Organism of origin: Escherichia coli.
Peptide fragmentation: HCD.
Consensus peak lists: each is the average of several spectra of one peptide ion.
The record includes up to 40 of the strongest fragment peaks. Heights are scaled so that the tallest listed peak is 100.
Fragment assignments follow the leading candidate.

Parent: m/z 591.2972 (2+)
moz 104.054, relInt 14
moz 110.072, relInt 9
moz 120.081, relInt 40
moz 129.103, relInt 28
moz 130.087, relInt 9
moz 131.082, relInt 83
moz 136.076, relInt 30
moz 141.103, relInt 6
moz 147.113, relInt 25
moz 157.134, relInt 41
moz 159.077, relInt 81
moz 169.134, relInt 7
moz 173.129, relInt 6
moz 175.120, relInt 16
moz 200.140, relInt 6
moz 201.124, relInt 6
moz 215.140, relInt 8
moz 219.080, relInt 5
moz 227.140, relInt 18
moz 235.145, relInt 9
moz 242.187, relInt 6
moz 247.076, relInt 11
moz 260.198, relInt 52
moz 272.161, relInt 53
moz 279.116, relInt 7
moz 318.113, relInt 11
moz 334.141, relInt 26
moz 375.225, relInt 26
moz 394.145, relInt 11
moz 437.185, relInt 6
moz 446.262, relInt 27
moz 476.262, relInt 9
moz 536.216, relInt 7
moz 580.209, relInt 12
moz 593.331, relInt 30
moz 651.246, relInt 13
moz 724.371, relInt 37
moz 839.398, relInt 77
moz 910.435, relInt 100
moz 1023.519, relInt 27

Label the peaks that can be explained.
mz,ion
147.113,y1
260.198,y2
375.225,y3
446.262,y4
593.331,y5
724.371,y6
839.398,y7
910.435,y8
1023.519,y9
159.077,b2
272.161,b3
129.103,y1-H2O
130.087,y1-NH3
242.187,y2-H2O
131.082,a2
219.080,internal DM-CO
247.076,internal DM
279.116,internal MF
318.113,internal ADM
334.141,internal FAD
394.145,internal DMF
104.054,imm. M
120.081,imm. F

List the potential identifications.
{"SALADMFADLK": "almost certain, 99%"}

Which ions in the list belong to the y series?
y1, y2, y3, y4, y5, y6, y7, y8 and y9.

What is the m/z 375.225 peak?
At m/z 375.225 the ion is y3, which denotes the last 3 residues (DLK), charge 1+.

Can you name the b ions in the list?
b2 and b3.